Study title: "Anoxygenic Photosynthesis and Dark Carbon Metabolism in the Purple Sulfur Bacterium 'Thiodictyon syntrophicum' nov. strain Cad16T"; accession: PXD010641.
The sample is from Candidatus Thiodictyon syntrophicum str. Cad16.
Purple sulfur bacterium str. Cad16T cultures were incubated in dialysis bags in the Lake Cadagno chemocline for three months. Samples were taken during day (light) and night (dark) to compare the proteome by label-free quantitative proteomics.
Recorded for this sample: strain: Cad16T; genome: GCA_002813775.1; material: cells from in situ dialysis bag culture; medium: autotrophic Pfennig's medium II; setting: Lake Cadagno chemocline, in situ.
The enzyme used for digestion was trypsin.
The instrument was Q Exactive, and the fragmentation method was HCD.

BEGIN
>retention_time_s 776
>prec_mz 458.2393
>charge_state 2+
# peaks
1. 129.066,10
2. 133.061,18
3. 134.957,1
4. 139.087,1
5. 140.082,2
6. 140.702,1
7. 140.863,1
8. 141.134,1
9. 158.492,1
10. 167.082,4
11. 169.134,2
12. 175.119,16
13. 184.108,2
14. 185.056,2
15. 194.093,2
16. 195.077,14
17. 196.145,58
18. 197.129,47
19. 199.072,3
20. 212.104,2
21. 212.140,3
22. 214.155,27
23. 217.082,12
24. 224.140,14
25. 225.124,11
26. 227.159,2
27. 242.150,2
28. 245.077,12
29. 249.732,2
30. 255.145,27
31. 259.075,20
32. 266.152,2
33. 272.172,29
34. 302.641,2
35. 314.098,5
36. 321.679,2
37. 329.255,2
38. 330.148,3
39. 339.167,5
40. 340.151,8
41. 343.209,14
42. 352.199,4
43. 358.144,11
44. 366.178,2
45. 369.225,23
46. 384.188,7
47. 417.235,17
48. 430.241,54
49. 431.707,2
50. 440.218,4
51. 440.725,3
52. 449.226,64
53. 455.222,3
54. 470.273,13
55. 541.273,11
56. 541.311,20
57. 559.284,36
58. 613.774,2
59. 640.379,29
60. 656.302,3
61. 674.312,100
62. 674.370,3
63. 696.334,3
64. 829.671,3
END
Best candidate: QM[Oxidation]VATPPR [99%]
Formula: C38H66N12O12S | Explained intensity: 24% | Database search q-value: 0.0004 | Taxon: Candidatus Thiodictyon | Order not fixed by the main ion series: Q1-M2
Peak labels: 640.38 y6, 272.17 y2, 255.15 y2-NH3, 369.23 y3, 259.08 b2-NH3, 541.31 y5, 175.12 y1, 470.27 y4, 358.14 b3-NH3, 352.20 y3-NH3, 212.10 b2-CH4SO
Probably mixed in: QIDESAPR (2+), giving 242.15 b2, 343.21 y3, 430.24 y4, 559.28 y5, 674.31 y6